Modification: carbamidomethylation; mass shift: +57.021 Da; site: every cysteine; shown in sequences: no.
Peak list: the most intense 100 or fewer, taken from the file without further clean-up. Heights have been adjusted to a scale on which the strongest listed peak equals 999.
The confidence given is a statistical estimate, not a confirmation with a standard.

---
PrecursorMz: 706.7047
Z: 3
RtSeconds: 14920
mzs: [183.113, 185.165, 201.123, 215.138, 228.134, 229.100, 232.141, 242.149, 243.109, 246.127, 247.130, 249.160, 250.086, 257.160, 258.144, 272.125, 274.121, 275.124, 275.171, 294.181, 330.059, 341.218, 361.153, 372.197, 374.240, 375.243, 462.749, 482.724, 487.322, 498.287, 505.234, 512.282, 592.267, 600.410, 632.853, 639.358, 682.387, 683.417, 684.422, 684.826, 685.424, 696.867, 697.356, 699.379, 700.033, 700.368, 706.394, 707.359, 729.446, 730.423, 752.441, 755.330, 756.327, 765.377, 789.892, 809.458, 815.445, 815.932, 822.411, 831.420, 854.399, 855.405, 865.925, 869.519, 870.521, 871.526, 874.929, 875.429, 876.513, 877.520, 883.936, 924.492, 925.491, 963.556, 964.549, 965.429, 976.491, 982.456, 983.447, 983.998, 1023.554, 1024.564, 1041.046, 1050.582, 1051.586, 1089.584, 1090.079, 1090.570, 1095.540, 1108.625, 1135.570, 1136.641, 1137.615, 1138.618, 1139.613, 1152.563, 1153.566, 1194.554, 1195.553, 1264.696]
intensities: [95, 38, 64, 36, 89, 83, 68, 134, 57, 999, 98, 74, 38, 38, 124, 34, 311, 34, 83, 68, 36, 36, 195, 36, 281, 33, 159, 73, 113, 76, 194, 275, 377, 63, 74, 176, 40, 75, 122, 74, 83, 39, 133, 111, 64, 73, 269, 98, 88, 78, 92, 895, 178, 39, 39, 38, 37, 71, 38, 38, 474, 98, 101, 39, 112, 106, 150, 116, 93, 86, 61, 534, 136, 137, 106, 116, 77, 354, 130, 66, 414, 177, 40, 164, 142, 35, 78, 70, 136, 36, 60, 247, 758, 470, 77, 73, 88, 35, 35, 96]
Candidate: SQRPAVIGDVLQVYSGSEGR (prob. 0.99)
Modified residues: none; Molecular formula: C90H148N28O31; Explained intensity: 41%; Bond coverage: 12 of 19; Protein match: ATP-dependent RNA helicase DDX50 (DDX50, Q9BQ39); Residues: 372-391; Protein's organism: Homo sapiens; Measured neutral mass: 2117.092 Da; Order not shown by the fragments: S1-R3, P4-V6, G16-E18, G19-R20
Peak annotations:
228.134 → int QV
232.141 → y2
242.149 → int LQ
272.125 → int GDV
341.218 → int VLQ
372.197 → b3
462.749 → b9++
482.724 → y9-H2O++
505.234 → y5
512.282 → b10++
592.267 → y6
632.853 → b12++
639.358 → b6
682.387 → b13++
752.441 → b7
755.330 → y7
756.327 → y7 M+1
809.458 → b8
854.399 → y8
855.405 → y8 M+1
924.492 → b9
925.491 → b9 M+1
965.429 → y9-NH3
982.456 → y9
1023.554 → b10
1024.564 → b10 M+1
1095.540 → y10
1136.641 → b11
1264.696 → b12

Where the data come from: The sample originates from Homo sapiens. Conditions of this sample: material: cell lysate tryptic digest; method: 1D RP UHPLC-MS/MS, 600 min gradient. The experiment used HCD for fragmentation.